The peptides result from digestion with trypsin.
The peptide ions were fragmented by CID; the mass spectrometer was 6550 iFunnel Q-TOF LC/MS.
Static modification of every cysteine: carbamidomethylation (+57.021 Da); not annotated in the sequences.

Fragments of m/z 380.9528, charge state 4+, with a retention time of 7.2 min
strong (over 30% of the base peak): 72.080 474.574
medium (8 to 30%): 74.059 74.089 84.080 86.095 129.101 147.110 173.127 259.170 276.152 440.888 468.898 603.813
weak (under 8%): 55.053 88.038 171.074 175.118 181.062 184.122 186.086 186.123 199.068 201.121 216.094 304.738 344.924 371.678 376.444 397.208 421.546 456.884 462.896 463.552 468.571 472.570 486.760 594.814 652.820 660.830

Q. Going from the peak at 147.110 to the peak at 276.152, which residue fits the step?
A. The separation is 129.042, consistent with glutamate (E) at residue mass 129.043.

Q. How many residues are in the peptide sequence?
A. It contains 13 residues.

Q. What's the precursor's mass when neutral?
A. First m/z − 1.00728, then × 4: 1519.782 Da.

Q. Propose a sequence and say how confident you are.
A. VTNSEDKTELKEK (prob. 0.90)

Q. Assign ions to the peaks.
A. imm. V = 72.080; y1^2 = 74.059; imm. K-NH3 = 84.080; imm. L/I = 86.095; imm. D = 88.038; y1-H2O = 129.101; y1 = 147.110; a2 = 173.127; b2 = 201.121; int(TN) = 216.094; y4^2 = 259.170; y2 = 276.152; precursor-H2O^4 = 376.444; y11^3 = 440.888; y12^3 = 474.574; y8-H2O^2 = 486.760; y10-H2O^2 = 594.814; y10^2 = 603.813; y11^2 = 660.830

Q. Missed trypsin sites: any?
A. No cut occurred after K7 and K11, so the count is 2.

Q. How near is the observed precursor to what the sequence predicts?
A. The calculated m/z comes out at 380.9505, for an error of +6.0 ppm.

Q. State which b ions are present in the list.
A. b2.

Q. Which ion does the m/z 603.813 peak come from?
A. The ion at m/z 603.813 is y10^2, corresponding to the last 10 residues (SEDKTELKEK), charge 2+.